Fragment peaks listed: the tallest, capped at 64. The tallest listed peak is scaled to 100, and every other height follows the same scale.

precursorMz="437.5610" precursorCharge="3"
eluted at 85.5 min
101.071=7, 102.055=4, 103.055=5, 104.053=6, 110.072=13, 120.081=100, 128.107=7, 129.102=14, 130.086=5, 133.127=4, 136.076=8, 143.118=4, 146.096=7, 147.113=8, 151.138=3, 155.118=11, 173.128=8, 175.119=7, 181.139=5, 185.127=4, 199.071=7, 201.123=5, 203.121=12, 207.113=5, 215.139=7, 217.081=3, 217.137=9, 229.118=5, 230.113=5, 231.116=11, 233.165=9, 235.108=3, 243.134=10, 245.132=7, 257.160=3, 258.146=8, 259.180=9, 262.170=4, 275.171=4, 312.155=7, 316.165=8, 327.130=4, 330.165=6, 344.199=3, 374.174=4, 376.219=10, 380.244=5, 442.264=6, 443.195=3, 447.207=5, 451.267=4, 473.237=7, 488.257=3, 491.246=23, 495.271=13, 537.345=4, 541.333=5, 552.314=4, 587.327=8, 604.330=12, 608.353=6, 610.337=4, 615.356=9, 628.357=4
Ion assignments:
| m/z | ion |
|---|---|
| 147.113 | y1 +K |
| 275.171 | y2 +Q |
| 376.219 | y3 +T |
| 491.246 | y4 +D |
| 604.330 | y5 +I |
| 231.116 | b2 +VM |
| 344.199 | b3 +L |
| 129.102 | y1-H2O |
| 130.086 | y1-NH3 |
| 257.160 | y2-H2O |
| 258.146 | y2-NH3 |
| 473.237 | y4-H2O |
| 203.121 | a2 |
| 199.071 | internal ES-H2O |
| 201.123 | internal ID-CO |
| 207.113 | internal SF-CO |
| 215.139 | internal LE-CO |
| 217.081 | internal ES |
| 217.137 | internal ML-CO |
| 229.118 | internal ID |
| 230.113 | internal TQ |
| 235.108 | internal SF |
| 243.134 | internal LE |
| 245.132 | internal ML |
| 312.155 | internal LES-H2O |
| 330.165 | internal LES |
| 374.174 | internal MLE |
| 101.071 | imm. Q |
| 102.055 | imm. E |
| 104.053 | imm. M |
| 120.081 | imm. F |
Likeliest peptide: VMLESFIDTQK, 99%
Elemental formula: C58H95N13O19S
Monoisotopic mass: 1309.6588 Da
Precursor mass error: +1.8 ppm
Source protein: DNA replication licensing factor MCM2 (MCM2, P49736)
Location: 797-807
Organism: Homo sapiens
Observed mass: 1309.661 Da
Residues the ladder does not order: V1-M2, E4-F6

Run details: Sample species: Homo sapiens. Experimental condition: strain: SH-SY5Y; material: cells; genotype: tetracycline-inducible TrkA expression, induced; treatment: NGF, unstimulated control (SILAC mix); method: Q Exactive, triple SILAC labelling; extract: whole proteome, fractionated; silac time points: 0, 24, 48 h; fraction: F2. Digestion: trypsin. Ions fragmented via HCD.